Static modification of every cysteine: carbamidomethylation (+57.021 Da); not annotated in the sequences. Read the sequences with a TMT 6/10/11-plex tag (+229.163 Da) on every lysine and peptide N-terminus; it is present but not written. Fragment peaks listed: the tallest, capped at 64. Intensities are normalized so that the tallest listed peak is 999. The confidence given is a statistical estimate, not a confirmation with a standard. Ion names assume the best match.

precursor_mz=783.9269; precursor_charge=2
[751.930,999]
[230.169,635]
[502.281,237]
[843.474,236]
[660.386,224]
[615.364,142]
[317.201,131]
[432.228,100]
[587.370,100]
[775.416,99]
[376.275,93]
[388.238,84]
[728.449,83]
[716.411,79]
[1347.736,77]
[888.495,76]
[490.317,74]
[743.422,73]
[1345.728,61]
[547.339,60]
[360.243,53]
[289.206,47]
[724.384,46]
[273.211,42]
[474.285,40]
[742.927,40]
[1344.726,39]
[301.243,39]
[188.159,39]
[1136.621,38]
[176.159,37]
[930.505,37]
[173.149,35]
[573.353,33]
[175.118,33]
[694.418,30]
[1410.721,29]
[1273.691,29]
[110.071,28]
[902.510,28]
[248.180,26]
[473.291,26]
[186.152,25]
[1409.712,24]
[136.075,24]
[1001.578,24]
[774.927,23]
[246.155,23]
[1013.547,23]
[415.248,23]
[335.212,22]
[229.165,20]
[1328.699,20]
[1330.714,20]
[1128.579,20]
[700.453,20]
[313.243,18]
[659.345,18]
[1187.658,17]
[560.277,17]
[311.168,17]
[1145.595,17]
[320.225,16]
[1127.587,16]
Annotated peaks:
y1+ 376.28
y2+ 490.32
y4+ 724.38
b1+ 317.20
b2+ 388.24
b3+ 502.28
b4+ 615.36
b5+ 728.45
b6+ 843.47
b7+ 930.51
y2-NH3+ 473.29
y3-CH4SO+ 573.35
y4-CH4SO+ 660.39
y6-CH4SO+ 888.50
y7-CH4SO+ 1001.58
b8-CH4SO+ 1013.55
b9-CH4SO+ 1127.59
a1+ 289.21
a2+ 360.24
a3+ 474.29
a4+ 587.37
a5+ 700.45
a7+ 902.51
prec-CH4SO++ 751.93
prec-H2O++ 774.93
prec-NH3++ 775.42
cleaved tag 230.17
Possible identities: {"SANILDSM(ox)NK": "confident, 99%"}
PTMs: oxidation on M8
Elemental formula: C60[13C]8H117N15[15N]2O22S
Intensity explained: 74%
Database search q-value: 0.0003
Source protein: WD repeat and HMG-box DNA-binding protein 1 (Wdhd1, P59328)
Location: 923-932
Taxon: Mus musculus

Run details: The sample analysed here came from Mus musculus. Experimental condition: material: CD4+ T cell blasts; extract: streptavidin affinity purification; mixed: p110δ-AviTag vs control pull-down, unstimulated vs TCR-stimulated. enzyme=trypsin. Instrument: Q Exactive Plus; fragmentation: HCD.